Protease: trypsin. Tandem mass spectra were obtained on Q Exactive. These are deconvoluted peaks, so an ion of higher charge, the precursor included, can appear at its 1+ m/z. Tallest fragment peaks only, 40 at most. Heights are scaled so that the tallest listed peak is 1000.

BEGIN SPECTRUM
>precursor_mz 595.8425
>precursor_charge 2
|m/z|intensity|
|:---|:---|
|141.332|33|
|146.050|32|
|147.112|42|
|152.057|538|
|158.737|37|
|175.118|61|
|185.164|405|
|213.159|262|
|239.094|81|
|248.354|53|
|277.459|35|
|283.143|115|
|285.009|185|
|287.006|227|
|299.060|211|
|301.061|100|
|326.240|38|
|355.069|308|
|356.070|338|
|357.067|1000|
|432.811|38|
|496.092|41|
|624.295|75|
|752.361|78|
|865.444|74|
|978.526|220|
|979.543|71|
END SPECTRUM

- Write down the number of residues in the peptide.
  The peptide has 10 residues.

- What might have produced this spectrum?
  IVILQYNAEK
Assignment confidence: 99%
Runners-up: none

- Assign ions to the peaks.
  147.11: y1 +K; 624.30: y5; 752.36: y6 +Q; 865.44: y7 +L; 978.53: y8 +I; 213.16: b2 +IV; 326.24: b3 +I; 185.16: a2

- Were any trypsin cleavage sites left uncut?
  It has none.

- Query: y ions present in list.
  y1, y5, y6, y7 and y8.

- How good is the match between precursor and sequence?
  The mass error is -0.2 ppm, as the calculated m/z is 595.8426.